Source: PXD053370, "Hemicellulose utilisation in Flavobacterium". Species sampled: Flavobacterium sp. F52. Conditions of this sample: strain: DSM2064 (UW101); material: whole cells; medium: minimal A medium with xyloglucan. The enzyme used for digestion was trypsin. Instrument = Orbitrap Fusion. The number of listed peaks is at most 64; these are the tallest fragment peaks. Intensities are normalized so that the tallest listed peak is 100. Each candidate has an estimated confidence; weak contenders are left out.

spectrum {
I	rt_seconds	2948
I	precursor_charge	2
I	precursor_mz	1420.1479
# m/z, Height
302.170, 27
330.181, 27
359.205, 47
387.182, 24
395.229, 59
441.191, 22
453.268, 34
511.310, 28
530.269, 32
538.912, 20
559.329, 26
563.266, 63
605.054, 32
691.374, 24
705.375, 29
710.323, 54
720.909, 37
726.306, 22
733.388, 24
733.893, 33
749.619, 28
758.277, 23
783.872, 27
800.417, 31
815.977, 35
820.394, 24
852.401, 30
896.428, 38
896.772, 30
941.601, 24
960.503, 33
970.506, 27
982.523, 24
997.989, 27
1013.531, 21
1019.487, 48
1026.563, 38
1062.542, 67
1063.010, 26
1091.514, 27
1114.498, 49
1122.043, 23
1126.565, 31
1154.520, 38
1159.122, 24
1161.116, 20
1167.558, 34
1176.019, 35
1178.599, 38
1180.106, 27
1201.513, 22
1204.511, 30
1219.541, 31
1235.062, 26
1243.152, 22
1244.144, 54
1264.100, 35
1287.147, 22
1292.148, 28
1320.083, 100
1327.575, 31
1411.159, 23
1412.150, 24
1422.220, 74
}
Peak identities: y4 563.266; y5 710.323; y7 896.428; y9 1114.498; y22++ 1320.083; b10 1154.520; y20-NH3++ 1219.541; b5-H2O 530.269; parent-H2O++ 1411.159; internal PSYSQY 726.306
Top candidate: TVPSYSQYDILNSQESMSVFQEMR, 0.90
Modifications: none; Elemental formula: C122H187N31O43S2; Calculated monoisotopic mass: 2838.2840 Da; Precursor error: -1.0 ppm; Explained intensity: 21%; Bond coverage: 6 of 23; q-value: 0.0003; Observed mass: 2838.281 Da; Stretches of unproven order: T1-V2, P3-I10, L11-E15, S16-M17, S18-V19, Q21-R24